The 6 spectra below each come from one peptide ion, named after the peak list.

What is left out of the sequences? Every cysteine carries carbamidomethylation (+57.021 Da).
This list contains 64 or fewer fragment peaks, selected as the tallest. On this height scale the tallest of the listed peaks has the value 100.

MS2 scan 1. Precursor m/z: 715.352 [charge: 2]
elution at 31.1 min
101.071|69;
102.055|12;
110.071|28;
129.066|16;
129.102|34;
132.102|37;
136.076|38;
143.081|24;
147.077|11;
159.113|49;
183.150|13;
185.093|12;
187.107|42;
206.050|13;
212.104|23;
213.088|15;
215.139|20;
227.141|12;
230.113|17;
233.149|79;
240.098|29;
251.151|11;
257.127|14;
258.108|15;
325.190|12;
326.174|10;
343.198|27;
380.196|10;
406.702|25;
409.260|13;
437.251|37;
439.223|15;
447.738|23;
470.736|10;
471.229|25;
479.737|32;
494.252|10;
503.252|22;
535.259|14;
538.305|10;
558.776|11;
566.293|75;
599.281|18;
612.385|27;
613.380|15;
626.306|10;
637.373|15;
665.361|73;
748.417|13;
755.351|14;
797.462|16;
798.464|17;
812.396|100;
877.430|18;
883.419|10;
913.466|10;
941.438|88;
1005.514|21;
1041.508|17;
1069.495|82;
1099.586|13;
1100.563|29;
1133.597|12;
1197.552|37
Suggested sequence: SVLHEVM[Oxidation]EQQTL
Certainty: 99%
Ions assigned: 101.071 = imm(Q); 102.055 = imm(E); 110.071 = imm(H); 132.102 = y1; 159.113 = a2; 187.107 = b2; 212.104 = internal-QT-H2O; 215.139 = y2-H2O; 230.113 = internal-QT; 233.149 = y2; 240.098 = internal-EQ-H2O; 251.151 = internal-LH; 257.127 = internal-QQ; 258.108 = internal-EQ; 343.198 = y3-H2O; 406.702 = b7++; 437.251 = b4; 566.293 = b5; 599.281 = b10++; 665.361 = b6; 812.396 = b7; 941.438 = b8; 1041.508 = a9; 1069.495 = b9; 1197.552 = b10

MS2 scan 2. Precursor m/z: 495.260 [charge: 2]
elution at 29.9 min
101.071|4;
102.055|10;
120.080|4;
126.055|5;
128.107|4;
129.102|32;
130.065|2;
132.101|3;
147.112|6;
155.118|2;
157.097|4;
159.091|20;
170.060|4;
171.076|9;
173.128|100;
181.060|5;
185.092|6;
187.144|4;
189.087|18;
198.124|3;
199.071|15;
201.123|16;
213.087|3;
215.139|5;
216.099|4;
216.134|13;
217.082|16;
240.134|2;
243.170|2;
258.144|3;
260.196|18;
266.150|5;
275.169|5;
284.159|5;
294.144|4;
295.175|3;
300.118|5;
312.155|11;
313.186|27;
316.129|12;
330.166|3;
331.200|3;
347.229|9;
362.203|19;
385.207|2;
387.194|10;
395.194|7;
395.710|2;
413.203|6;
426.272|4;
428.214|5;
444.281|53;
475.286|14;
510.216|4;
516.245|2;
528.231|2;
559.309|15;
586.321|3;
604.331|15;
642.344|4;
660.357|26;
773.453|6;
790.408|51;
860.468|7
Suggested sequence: ESLTDPSKL
Certainty: 99%
Ions assigned: 102.055 = a1; 132.101 = y1; 189.087 = a2; 199.071 = b2-H2O; 217.082 = b2; 243.170 = y2-NH3; 260.196 = y2; 295.175 = internal-PSK-H2O; 300.118 = internal-DPS; 312.155 = b3-H2O; 313.186 = internal-PSK; 330.166 = b3; 347.229 = y3; 413.203 = b4-H2O; 426.272 = y4-H2O; 428.214 = internal-DPSK; 444.281 = y4; 528.231 = b5-H2O; 559.309 = y5; 642.344 = y6-H2O; 660.357 = y6; 860.468 = y8

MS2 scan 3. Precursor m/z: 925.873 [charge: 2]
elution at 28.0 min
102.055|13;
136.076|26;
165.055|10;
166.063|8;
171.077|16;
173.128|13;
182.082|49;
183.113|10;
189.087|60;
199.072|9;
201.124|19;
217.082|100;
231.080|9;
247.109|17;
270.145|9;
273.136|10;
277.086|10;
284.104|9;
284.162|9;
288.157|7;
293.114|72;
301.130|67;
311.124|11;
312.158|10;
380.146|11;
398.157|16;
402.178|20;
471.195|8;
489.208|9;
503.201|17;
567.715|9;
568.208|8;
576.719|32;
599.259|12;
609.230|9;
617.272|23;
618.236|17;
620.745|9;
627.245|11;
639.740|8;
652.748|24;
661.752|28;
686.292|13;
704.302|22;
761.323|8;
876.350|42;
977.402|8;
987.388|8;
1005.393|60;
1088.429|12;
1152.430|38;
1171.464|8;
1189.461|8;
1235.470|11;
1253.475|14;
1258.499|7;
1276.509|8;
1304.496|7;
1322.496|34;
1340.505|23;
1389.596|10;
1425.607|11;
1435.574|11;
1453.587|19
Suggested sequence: YHTSQSGDEM[Oxidation]TSLSEY
Certainty: 99%
Ions assigned: 102.055 = imm(E); 136.076 = imm(Y); 171.077 = internal-TS-H2O; 173.128 = internal-SL-CO; 182.082 = y1; 183.113 = internal-SL-H2O; 189.087 = internal-TS; 199.072 = internal-SE-H2O; 201.124 = internal-SL; 217.082 = internal-SE; 270.145 = internal-SLS-H2O; 273.136 = a2; 277.086 = internal-EM[Oxidation]; 288.157 = internal-SLS; 293.114 = y2-H2O; 301.130 = b2; 311.124 = y2; 380.146 = y3-H2O; 398.157 = y3; 402.178 = b3; 471.195 = b4-H2O; 489.208 = b4; 503.201 = b9++; 567.715 = b10-H2O++; 568.208 = b10-NH3++; 576.719 = b10++; 599.259 = b5-H2O; 617.272 = b5; 618.236 = b11-H2O++; 627.245 = b11++; 661.752 = b12-H2O++; 686.292 = b6-H2O; 704.302 = b6; 761.323 = b7; 876.350 = b8; 977.402 = a9; 987.388 = b9-H2O; 1005.393 = b9; 1088.429 = b10-CH4SO; 1152.430 = b10; 1235.470 = b11-H2O; 1253.475 = b11; 1276.509 = b12-CH4SO; 1322.496 = b12-H2O; 1340.505 = b12; 1389.596 = b13-CH4SO; 1425.607 = a13; 1435.574 = b13-H2O; 1453.587 = b13

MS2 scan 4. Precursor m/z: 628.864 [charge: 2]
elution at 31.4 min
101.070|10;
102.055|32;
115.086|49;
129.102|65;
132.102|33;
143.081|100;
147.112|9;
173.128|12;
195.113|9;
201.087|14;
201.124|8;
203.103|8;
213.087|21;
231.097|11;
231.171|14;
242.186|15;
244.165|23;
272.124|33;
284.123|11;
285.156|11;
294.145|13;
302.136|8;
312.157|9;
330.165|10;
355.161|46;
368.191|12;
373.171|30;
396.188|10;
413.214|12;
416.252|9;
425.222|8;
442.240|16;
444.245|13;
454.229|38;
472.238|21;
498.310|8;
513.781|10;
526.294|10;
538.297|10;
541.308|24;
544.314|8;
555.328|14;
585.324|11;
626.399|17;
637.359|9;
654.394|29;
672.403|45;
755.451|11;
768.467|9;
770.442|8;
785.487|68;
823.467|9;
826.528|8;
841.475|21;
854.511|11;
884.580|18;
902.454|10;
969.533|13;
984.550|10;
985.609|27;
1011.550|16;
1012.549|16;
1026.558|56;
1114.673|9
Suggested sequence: AAETVLKQQGVL
Certainty: 99%
Ions assigned: 101.070 = imm(Q); 102.055 = imm(E); 115.086 = a2; 132.102 = y1; 143.081 = b2; 173.128 = internal-TV-CO; 201.087 = internal-AE; 201.124 = internal-TV; 203.103 = internal-ET-CO; 213.087 = internal-ET-H2O; 231.097 = internal-ET; 231.171 = y2; 242.186 = internal-LK; 272.124 = b3; 284.123 = internal-AET-H2O; 285.156 = internal-QGV; 302.136 = internal-AET; 312.157 = internal-ETV-H2O; 330.165 = internal-ETV; 355.161 = b4-H2O; 373.171 = b4; 413.214 = internal-QQGV; 416.252 = y4; 442.240 = internal-KQQG; 444.245 = a5; 454.229 = b5-H2O; 472.238 = b5; 513.781 = b10++; 544.314 = y5; 585.324 = b6; 672.403 = y6; 768.467 = y7-NH3; 785.487 = y7; 823.467 = b8-H2O; 841.475 = b8; 969.533 = b9; 985.609 = y9; 1026.558 = b10

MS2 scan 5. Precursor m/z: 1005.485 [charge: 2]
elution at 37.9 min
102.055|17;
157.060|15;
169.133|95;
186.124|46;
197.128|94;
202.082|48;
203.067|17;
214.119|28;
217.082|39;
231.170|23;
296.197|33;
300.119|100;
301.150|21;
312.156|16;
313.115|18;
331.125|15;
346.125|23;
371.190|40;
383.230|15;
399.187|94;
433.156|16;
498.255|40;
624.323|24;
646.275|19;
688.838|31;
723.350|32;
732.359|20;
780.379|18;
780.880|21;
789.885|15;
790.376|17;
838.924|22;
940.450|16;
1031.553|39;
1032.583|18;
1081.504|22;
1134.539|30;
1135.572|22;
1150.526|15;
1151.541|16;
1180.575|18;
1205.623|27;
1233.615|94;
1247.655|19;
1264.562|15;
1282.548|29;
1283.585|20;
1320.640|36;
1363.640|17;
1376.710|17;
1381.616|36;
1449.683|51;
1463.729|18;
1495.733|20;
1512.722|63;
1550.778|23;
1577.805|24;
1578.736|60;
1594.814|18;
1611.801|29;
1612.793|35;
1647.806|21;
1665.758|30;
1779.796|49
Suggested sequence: SDPVVSYRETVSEESNVL
Certainty: 99%
Ions assigned: 102.055 = imm(E); 203.067 = b2; 231.170 = y2; 296.197 = internal-PVV; 300.119 = b3; 301.150 = internal-SNV; 312.156 = internal-DPV; 313.115 = internal-ESN-H2O; 331.125 = internal-ESN; 346.125 = internal-SEE; 371.190 = a4; 383.230 = internal-PVVS; 399.187 = b4; 433.156 = internal-SEES; 498.255 = b5; 1134.539 = b10; 1205.623 = a11; 1233.615 = b11; 1320.640 = b12; 1449.683 = b13; 1512.722 = y13; 1578.736 = b14; 1611.801 = y14; 1612.793 = y14 isotope; 1665.758 = b15; 1779.796 = b16

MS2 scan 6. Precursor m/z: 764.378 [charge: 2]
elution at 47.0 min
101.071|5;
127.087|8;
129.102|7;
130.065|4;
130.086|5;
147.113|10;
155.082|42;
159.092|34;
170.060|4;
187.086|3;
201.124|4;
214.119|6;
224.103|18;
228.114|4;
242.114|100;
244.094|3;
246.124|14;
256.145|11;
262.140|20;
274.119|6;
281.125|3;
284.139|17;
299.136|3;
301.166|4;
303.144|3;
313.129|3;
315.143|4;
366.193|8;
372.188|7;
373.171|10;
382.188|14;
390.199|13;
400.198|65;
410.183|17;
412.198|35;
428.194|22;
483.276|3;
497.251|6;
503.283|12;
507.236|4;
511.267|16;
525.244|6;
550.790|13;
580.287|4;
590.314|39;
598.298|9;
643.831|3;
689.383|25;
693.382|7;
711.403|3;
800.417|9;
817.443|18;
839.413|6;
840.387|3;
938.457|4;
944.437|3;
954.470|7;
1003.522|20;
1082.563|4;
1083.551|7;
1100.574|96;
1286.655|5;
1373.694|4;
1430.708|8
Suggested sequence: PGSWPWQVSLQDK
Certainty: 99%
Ions assigned: 101.071 = imm(Q); 127.087 = a2; 129.102 = y1-H2O; 130.086 = y1-NH3; 147.113 = y1; 155.082 = b2; 159.092 = imm(W); 201.124 = internal-SL; 214.119 = a3; 224.103 = b3-H2O; 242.114 = b3; 244.094 = internal-QD; 246.124 = internal-SW-CO; 256.145 = internal-WP-CO; 262.140 = y2; 274.119 = internal-SW; 284.139 = internal-WP; 315.143 = internal-WQ; 372.188 = y3-H2O; 373.171 = y3-NH3; 390.199 = y3; 400.198 = a4; 410.183 = b4-H2O; 412.198 = internal-PWQ; 428.194 = b4; 497.251 = a5; 503.283 = y4; 507.236 = b5-H2O; 511.267 = internal-PWQV; 525.244 = b5; 550.790 = y9++; 590.314 = y5; 598.298 = internal-PWQVS; 643.831 = y10++; 689.383 = y6; 800.417 = y7-NH3; 817.443 = y7; 938.457 = b8; 1003.522 = y8; 1082.563 = y9-H2O; 1083.551 = y9-NH3; 1100.574 = y9; 1286.655 = y10; 1373.694 = y11; 1430.708 = y12

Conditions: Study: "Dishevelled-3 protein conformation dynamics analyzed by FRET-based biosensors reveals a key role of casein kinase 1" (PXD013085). The sample analysed here came from Homo sapiens. Proteolysis: trypsin. Precursors were fragmented using HCD.